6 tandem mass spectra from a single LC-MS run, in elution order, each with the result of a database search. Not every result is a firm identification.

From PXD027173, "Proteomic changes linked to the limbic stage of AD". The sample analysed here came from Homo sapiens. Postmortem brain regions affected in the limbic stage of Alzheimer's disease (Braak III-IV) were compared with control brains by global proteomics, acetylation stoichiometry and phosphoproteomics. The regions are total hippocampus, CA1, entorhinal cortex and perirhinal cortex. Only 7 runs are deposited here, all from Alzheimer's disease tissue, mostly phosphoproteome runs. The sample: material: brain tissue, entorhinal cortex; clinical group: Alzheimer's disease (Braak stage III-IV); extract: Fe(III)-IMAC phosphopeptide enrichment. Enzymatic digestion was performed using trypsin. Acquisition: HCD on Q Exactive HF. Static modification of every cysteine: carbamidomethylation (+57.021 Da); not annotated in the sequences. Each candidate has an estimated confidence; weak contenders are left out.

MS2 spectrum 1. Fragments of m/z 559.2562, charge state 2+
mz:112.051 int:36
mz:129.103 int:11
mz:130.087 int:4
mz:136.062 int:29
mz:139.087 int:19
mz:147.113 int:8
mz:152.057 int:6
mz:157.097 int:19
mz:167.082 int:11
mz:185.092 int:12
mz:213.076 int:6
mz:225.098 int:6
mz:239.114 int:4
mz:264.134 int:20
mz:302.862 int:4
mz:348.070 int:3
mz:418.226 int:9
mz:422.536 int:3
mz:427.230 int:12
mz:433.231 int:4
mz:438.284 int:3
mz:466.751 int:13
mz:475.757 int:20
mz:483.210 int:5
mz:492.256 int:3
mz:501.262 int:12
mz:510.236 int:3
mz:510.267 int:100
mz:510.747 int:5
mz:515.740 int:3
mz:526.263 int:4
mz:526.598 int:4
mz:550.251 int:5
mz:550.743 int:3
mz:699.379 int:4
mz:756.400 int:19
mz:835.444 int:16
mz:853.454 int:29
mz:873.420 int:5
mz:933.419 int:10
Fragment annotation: 129.103 y1-H2O+ | 130.087 y1-NH3+ | 147.113 y1+ | 167.082 b2-H3PO4+ | 239.114 TH internal | 264.134 b3-H3PO4+ | 418.226 y9-H2O++ | 427.230 y9++ | 466.751 y10-H2O++ | 475.757 y10++ | 510.267 precursor-H3PO4++ | 550.251 precursor-H2O++ | 550.743 precursor-NH3++ | 699.379 y7+ | 756.400 y8+ | 835.444 y9-H2O+ | 853.454 y9+ | 873.420 b10-H3PO4+
First choice: S[Phospho]PPGGTHGSLK (0.99)
Modified residues: phosphorylation on S1
Share of listed intensity explained: 60%
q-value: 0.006
Protein: Adhesion G protein-coupled receptor L1 (ADGRL1, O94910)

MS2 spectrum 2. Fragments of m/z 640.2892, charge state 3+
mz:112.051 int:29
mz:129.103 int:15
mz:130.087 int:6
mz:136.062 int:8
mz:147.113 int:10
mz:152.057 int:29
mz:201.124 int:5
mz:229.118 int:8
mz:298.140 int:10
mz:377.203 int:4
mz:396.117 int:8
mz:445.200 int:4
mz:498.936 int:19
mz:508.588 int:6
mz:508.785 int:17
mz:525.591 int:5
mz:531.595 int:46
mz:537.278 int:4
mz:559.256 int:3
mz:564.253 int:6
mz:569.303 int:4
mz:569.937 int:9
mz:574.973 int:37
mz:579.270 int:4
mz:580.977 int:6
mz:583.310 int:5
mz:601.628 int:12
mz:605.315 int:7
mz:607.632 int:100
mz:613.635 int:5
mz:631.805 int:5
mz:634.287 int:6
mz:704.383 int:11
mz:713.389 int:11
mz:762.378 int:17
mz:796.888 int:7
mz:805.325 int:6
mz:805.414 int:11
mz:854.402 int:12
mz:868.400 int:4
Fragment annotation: 129.103 y1-H2O+ | 130.087 y1-NH3+ | 147.113 y1+ | 201.124 a2+ | 229.118 b2+ | 298.140 b3-H3PO4+ | 377.203 y3+ | 396.117 b3+ | 508.588 y13+++ | 508.785 y9++ | 559.256 b10-H3PO4++ | 564.253 y14+++ | 605.315 y5+ | 607.632 precursor-H3PO4+++ | 634.287 precursor-H2O+++ | 704.383 y6+ | 713.389 y13-H3PO4++ | 762.378 y13++ | 796.888 y14-H3PO4++ | 805.325 b7-H3PO4+ | 854.402 y15-H3PO4++
First choice: LDS[Phospho]PSRS[Phospho]PSKVEVTEK (0.80); else LDS[Phospho]PS[Phospho]RSPSKVEVTEK (0.15)
The peaks do not settle the modification site.
Protein: Phospholipid transfer protein C2CD2L (C2CD2L, O14523)

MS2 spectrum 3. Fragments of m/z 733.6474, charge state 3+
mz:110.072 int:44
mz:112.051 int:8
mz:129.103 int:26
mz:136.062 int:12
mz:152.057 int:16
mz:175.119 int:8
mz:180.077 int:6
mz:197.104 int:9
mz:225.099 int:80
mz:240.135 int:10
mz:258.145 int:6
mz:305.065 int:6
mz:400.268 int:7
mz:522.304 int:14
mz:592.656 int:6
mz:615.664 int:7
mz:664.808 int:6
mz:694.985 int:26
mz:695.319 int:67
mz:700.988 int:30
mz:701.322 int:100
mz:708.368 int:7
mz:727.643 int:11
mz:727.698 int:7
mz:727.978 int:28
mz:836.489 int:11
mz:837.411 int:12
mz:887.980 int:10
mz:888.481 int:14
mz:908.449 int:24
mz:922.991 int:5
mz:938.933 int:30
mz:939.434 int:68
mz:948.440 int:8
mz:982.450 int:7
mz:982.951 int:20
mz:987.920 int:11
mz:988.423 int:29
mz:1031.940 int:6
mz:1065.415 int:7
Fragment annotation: 110.072 immonium H | 175.119 y1+ | 197.104 a2+ | 225.099 b2+ | 522.304 y4+ | 700.988 precursor-H3PO4+++ | 708.368 y6+ | 727.643 precursor-H2O+++ | 727.978 precursor-NH3+++ | 837.411 y7+ | 908.449 y8+ | 938.933 y17-H3PO4++ | 982.450 y18-H3PO4++ | 987.920 y17++ | 1065.415 b10-H3PO4+
First choice: HSPTEDEES[Phospho]AKAEADAYIR (0.65); else HSPT[Phospho]EDEESAKAEADAYIR (0.20)
The peaks do not settle the modification site.
Protein: Microtubule-associated protein 1B (MAP1B, P46821)

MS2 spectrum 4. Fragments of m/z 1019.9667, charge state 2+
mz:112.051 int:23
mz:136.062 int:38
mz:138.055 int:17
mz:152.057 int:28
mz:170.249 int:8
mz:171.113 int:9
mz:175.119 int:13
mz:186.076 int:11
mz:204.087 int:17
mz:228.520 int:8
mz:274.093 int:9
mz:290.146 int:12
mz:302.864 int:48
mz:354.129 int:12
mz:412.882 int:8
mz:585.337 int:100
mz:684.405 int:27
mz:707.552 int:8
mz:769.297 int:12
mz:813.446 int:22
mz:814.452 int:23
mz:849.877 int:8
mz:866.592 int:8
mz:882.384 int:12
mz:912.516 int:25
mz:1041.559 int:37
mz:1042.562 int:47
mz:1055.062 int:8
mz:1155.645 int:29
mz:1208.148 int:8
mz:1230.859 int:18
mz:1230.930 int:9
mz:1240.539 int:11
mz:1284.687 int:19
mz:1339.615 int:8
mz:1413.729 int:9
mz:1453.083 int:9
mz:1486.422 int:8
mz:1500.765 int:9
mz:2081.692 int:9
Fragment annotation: 171.113 b2+ | 175.119 y1+ | 290.146 y2+ | 585.337 y5+ | 684.405 y6+ | 813.446 y7+ | 814.452 y7+ isotope | 912.516 y8+ | 1041.559 y9+ | 1042.562 y9+ isotope
First choice: AVDSS[Phospho]SEEIEVEVPVVDR (0.30); else AVDSSS[Phospho]EEIEVEVPVVDR (0.30); else AVDS[Phospho]SSEEIEVEVPVVDR (0.25)
The peaks do not settle the modification site.
Protein: Soluble lamin-associated protein of 75 kDa (FAM169A, Q9Y6X4)

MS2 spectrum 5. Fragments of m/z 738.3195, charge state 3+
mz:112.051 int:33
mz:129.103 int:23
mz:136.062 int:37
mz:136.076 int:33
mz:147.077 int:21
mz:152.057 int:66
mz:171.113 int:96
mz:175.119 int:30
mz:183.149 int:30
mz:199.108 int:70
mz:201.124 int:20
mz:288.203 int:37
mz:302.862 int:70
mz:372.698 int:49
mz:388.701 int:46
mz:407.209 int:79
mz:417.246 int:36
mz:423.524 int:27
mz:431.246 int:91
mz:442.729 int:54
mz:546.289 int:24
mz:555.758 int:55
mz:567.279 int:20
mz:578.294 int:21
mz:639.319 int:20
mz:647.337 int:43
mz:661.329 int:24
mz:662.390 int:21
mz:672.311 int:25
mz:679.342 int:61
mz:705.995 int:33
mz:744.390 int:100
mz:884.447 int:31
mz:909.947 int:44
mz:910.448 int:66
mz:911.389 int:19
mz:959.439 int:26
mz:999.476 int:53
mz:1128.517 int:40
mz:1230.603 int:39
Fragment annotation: 171.113 a2+ | 175.119 y1+ | 199.108 b2+ | 288.203 y2+ | 372.698 y6++ | 407.209 y7-H3PO4++ | 417.246 y3+ | 442.729 y8-H3PO4++ | 546.289 y4+ | 647.337 y5+ | 679.342 b7-H3PO4+ | 744.390 y6+ | 884.447 y8-H3PO4+ | 911.389 y7+ | 999.476 y9-H3PO4+ | 1128.517 y10-H3PO4+
First choice: TPPSNLS[Phospho]PIEDAS[Phospho]PTEELR (0.85); else TPPS[Phospho]NLSPIEDAS[Phospho]PTEELR (0.10)
The peaks do not settle the modification site.
Modified residues: phosphorylation on S7 and phosphorylation on S13
Share of listed intensity explained: 48%

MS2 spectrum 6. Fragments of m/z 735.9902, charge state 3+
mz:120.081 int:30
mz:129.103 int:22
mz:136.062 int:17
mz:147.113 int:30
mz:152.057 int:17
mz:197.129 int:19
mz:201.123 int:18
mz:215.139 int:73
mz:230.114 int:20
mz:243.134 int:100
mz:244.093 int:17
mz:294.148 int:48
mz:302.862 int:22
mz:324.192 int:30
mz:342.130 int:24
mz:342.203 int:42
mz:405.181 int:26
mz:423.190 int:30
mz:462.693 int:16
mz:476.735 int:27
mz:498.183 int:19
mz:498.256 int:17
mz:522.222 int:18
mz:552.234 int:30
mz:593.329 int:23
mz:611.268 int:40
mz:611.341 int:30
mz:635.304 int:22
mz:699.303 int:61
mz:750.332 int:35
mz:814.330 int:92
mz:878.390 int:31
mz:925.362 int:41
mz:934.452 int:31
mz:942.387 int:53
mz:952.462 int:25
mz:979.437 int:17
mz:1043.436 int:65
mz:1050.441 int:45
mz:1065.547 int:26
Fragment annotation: 120.081 immonium F | 129.103 y1-H2O+ | 147.113 y1+ | 201.123 LS internal | 215.139 a2+ | 230.114 TQ internal | 243.134 b2+ | 244.093 QD internal | 294.148 y2+ | 324.192 b3-H2O+ | 342.130 PED internal | 342.203 b3+ | 405.181 y3-H2O+ | 423.190 y3+ | 462.693 y7-H2O++ | 522.222 y8++ | 552.234 y4+ | 611.341 b6-H3PO4+ | 635.304 y5-CH4SO+ | 699.303 y5+ | 750.332 y6-CH4SO+ | 814.330 y6+ | 878.390 y7-CH4SO+ | 925.362 y7-NH3+ | 942.387 y7+ | 952.462 b9-H3PO4+ | 979.437 y8-CH4SO+ | 1043.436 y8+ | 1050.441 b9+ | 1065.547 b10-H3PO4+
First choice: ELVLSS[Phospho]PEDLTQDFEEM[Oxidation]K (0.80); else ELVLS[Phospho]SPEDLTQDFEEM[Oxidation]K (0.20)
The peaks do not settle the modification site.
Protein: Microtubule-associated protein 1A (MAP1A, P78559)